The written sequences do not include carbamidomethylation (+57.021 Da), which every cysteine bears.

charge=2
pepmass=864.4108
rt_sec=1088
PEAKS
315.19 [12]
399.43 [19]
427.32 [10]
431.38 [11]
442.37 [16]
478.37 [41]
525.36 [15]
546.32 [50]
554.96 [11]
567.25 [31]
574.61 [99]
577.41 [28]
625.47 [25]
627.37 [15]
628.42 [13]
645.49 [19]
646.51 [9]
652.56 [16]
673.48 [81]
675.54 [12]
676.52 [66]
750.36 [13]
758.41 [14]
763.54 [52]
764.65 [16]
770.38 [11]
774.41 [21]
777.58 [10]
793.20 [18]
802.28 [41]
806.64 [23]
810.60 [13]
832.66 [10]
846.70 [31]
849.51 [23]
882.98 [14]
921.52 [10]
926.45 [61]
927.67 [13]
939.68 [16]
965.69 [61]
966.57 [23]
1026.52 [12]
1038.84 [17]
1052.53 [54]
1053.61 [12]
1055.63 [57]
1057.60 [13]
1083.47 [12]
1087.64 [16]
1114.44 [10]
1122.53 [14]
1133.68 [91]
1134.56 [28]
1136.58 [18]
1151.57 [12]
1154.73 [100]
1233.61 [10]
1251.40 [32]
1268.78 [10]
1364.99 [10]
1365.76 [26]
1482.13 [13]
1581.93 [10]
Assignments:
478.37 y4
577.41 y5
676.52 y6
763.54 y7
926.45 y8
1055.63 y9
1154.73 y10
673.48 b6
965.69 b8
1052.53 b9
1151.57 b10
1365.76 b12
1581.93 b14
1133.68 b10-H2O
645.49 a6
764.65 y7 isotope
966.57 b8 isotope
1053.61 b9 isotope
1134.56 b10-H2O isotope
Peptide: DMVDLVEYSVVDDTK 99%
Modifications: none
Share of listed intensity explained: 50%
Cleavages seen: 9 of 14
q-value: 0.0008

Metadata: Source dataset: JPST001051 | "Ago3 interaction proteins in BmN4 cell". The specimen is from Bombyx mori. Digestion protease: trypsin. The mass spectrometer used was LTQ Orbitrap Velos, with CID as the fragmentation method. Fragment m/z values are accurate only to about 0.5.